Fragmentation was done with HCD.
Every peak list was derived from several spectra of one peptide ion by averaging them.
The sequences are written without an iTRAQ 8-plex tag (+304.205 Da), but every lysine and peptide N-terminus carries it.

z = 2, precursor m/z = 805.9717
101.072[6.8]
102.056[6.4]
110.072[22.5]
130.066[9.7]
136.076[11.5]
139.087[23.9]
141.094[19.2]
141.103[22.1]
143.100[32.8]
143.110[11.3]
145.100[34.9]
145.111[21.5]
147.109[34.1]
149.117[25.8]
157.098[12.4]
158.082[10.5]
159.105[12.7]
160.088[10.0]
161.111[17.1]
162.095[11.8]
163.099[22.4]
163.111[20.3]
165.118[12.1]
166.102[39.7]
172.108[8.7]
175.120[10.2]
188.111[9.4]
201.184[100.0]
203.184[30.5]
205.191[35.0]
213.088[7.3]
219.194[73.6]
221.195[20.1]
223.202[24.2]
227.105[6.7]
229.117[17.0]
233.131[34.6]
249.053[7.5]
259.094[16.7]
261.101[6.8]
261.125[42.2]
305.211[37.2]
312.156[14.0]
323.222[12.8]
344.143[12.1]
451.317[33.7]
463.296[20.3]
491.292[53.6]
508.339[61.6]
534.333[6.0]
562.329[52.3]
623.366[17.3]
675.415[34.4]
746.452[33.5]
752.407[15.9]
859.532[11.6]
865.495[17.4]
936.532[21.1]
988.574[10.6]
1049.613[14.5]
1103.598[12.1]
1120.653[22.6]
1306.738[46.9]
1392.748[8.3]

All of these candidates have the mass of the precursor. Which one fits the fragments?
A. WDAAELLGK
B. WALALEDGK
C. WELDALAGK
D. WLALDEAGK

Option B. The counts of b and y ions that match are 5 for A, 15 for B, 5 for C and 7 for D.

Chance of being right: 99%
Peak labels: [(102.056, "imm(E)"), (305.211, "cleaved tag"), (451.317, "y1"), (463.296, "a1"), (491.292, "b1"), (508.339, "y2"), (534.333, "a2"), (562.329, "b2"), (623.366, "y3"), (675.415, "b3"), (746.452, "b4"), (752.407, "y4"), (859.532, "b5"), (865.495, "y5"), (936.532, "y6"), (988.574, "b6"), (1049.613, "y7"), (1103.598, "b7"), (1120.653, "y8")]